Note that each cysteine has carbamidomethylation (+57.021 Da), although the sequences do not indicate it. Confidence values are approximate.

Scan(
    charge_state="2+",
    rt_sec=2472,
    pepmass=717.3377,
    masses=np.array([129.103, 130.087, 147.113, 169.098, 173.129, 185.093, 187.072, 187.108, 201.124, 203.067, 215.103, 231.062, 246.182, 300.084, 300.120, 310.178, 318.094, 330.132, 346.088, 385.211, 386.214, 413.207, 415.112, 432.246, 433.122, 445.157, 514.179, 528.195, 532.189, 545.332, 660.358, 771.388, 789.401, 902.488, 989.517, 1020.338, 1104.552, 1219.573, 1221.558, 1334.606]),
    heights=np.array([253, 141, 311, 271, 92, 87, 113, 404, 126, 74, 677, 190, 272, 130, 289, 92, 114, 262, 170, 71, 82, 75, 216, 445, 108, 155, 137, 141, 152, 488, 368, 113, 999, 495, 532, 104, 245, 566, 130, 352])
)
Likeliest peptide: VDDDSIEDLGEVK - 99%
Modifications: none
Elemental formula: C59H96N14O27
Precursor mass error: +2.7 ppm
Cleavages seen: 11 of 12
From protein: Density-regulated protein (DENR, O43583)
Position in protein: 185-197
Organism: Homo sapiens
Measured neutral mass: 1432.661 Da
Order not fixed by the main ion series: G10-E11
Annotation: y1-H2O 129.103, y1-NH3 130.087, y1 147.113, internal SI-CO 173.129, internal GE 187.072, a2 187.108, internal SI 201.124, internal DS 203.067, b2 215.103, internal DD 231.062, y2 246.182, internal DDS-H2O 300.084, internal DDS 318.094, b3 330.132, internal DDD 346.088, y4 432.246, internal DDDS 433.122, b4 445.157, b5-H2O 514.179, b5 532.189, y5 545.332, y6 660.358, y7-H2O 771.388, y7 789.401, y8 902.488, y9 989.517, y10 1104.552, y11 1219.573, y12 1334.606

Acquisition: organism=Homo sapiens. Fragmentation method: HCD.